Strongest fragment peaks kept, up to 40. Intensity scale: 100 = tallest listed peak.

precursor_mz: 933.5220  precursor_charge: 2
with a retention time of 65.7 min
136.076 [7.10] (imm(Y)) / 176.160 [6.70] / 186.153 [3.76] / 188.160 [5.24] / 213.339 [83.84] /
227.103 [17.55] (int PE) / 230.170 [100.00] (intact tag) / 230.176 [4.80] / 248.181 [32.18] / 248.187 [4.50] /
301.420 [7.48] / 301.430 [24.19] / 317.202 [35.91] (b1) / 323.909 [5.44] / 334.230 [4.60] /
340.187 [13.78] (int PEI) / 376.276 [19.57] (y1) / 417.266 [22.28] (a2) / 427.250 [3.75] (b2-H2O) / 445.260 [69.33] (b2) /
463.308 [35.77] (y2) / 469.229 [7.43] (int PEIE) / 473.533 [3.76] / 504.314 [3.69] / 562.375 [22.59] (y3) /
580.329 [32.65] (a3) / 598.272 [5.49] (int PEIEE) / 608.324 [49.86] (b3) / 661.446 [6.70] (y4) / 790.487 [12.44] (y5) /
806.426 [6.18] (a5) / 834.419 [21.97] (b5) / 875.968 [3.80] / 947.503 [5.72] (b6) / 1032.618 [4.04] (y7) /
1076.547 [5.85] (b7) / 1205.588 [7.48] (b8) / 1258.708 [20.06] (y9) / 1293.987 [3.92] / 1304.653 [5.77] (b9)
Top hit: (+229.16)-SQYPEIEEVVSK(+229.16) (confidence 99%)
Molecular formula: C78[13C]8H138N16[15N]2O27
Bonds covered: 10 of 11
Protein's organism: Mus musculus
Neutral mass: 1865.029 Da
Order not fixed by the main ion series: P4-E5

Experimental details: The sample was taken from Mus musculus. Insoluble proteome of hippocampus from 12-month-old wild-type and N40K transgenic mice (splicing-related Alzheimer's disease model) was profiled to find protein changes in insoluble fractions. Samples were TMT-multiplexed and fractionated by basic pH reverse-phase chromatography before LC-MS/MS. Sample conditions: run type: fraction series; material: hippocampus; time: 12 months of age; extract: RIPA-insoluble fraction (8 M urea, 2% SDS); tmt mix: wild type and N40K transgenic; fraction: 33. enzyme=trypsin. Instrument: Q Exactive HF; fragmentation: HCD.